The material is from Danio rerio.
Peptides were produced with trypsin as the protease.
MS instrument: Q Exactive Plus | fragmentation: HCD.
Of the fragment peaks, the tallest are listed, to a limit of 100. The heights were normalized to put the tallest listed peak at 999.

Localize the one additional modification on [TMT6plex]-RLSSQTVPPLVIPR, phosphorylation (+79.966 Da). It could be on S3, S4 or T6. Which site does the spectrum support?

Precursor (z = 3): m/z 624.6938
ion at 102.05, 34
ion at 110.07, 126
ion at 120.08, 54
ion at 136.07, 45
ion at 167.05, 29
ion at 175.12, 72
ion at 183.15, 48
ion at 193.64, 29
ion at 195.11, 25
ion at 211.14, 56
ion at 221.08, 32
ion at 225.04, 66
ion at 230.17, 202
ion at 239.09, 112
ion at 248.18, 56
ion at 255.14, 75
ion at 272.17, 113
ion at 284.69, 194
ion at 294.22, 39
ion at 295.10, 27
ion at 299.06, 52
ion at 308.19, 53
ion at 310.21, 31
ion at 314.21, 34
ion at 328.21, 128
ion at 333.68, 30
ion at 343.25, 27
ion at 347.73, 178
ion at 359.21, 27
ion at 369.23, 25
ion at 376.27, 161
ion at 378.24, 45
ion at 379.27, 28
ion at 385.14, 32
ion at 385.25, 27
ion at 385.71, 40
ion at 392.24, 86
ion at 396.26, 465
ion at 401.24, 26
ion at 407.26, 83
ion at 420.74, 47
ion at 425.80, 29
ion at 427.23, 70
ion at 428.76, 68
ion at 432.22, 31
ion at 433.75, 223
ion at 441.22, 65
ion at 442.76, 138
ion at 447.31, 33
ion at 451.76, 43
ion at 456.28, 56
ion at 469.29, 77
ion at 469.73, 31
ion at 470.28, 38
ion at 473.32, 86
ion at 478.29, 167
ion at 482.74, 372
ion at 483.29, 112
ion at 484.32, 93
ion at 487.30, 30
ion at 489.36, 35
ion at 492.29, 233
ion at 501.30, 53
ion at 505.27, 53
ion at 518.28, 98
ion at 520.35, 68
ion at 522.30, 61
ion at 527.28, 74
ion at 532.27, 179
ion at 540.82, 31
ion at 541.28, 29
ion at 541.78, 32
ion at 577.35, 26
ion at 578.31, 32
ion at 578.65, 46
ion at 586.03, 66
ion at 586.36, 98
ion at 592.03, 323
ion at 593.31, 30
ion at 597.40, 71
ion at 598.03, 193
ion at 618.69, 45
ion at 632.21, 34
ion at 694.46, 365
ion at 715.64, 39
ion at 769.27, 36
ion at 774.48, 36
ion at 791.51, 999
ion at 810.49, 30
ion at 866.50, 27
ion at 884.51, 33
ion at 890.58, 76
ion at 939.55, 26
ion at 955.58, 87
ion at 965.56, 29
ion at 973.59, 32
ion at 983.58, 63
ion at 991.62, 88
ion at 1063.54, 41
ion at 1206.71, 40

Evidence: b3++ at 333.68 and y11+ at 1206.71. Fits S3. Does not fit S4. The fragment evidence, b5++ at 441.22, y9+ at 991.62 and y11+ at 1206.71, agrees with S3 but not with T6. The answer is S3, corresponding to [TMT6plex]-RLS[Phospho]SQTVPPLVIPR.

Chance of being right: 99%
What each peak is: 175.12 -> y1+ +R | 272.17 -> y2+ +P | 385.25 -> y3+ +I | 484.32 -> y4+ +V | 597.40 -> y5+ +L | 694.46 -> y6+ +P | 347.73 -> y6++ | 791.51 -> y7+ +P | 396.26 -> y7++ | 890.58 -> y8+ +V | 991.62 -> y9+ +T | 1206.71 -> y11+ +SQ | 193.64 -> b1++ +[TMT6plex]-R | 333.68 -> b3++ +LS[Phospho] | 441.22 -> b5++ +SQ | 541.28 -> b7++ +TV | 255.14 -> y2-NH3+ | 774.48 -> y7-NH3+ | 284.69 -> b3-H3PO4++ | 328.21 -> b4-H3PO4++ | 392.24 -> b5-H3PO4++ | 432.22 -> b5-H2O++ | 884.51 -> b6-H3PO4+ | 442.76 -> b6-H3PO4++ | 482.74 -> b6-H2O++ | 983.58 -> b7-H3PO4+ | 1063.54 -> b7-H2O+ | 492.29 -> b7-H3PO4++ | 532.27 -> b7-H2O++ | 540.82 -> b8-H3PO4++ | 592.03 -> precursor-H3PO4+++ | 618.69 -> precursor-H2O+++ | 183.15 -> int PL-CO | 195.11 -> int PP | 211.14 -> int PL | 308.19 -> int PPL | 310.21 -> int PLV | 407.26 -> int VPPL | 520.35 -> int PPLVI | 230.17 -> tag ion | 541.78 -> b7++ iso1